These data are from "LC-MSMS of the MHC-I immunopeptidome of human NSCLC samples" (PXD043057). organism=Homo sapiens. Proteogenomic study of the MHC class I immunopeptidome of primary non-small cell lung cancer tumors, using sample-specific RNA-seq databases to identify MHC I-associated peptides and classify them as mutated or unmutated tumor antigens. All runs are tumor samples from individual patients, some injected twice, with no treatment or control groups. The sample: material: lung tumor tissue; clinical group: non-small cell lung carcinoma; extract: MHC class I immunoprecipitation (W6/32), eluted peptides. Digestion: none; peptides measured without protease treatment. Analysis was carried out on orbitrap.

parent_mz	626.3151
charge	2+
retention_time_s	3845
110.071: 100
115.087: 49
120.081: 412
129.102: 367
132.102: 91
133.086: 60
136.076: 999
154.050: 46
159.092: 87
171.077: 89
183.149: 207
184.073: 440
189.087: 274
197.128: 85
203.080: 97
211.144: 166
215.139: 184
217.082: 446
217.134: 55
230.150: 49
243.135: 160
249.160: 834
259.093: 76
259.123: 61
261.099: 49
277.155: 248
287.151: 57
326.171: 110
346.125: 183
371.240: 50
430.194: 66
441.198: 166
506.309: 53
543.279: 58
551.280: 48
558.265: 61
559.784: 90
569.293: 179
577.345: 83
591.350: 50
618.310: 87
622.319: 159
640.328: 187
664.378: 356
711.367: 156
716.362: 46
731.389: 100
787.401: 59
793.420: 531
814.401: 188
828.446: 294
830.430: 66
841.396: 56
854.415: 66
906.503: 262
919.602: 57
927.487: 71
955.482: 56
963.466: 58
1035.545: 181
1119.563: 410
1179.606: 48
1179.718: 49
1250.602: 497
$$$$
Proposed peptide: SEEIESAFRAL
Confidence: 99%
Alternatives: none
Elemental formula: C54H86N14O20 | Calculated monoisotopic mass: 1250.6143 Da | Precursor error: +1.1 ppm | Bond coverage: 7 of 10 | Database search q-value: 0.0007 | From protein: Spectrin alpha chain, non-erythrocytic 1 (SPTAN1, Q13813) | Measured neutral mass: 1250.616 Da
Fragment annotation: 132.102 is y1; 506.309 is y4; 577.345 is y5; 664.378 is y6; 793.420 is y7; 906.503 is y8; 1035.545 is y9; 217.082 is b2; 346.125 is b3; 441.198 is b4-H2O; 189.087 is a2; 120.081 is imm. F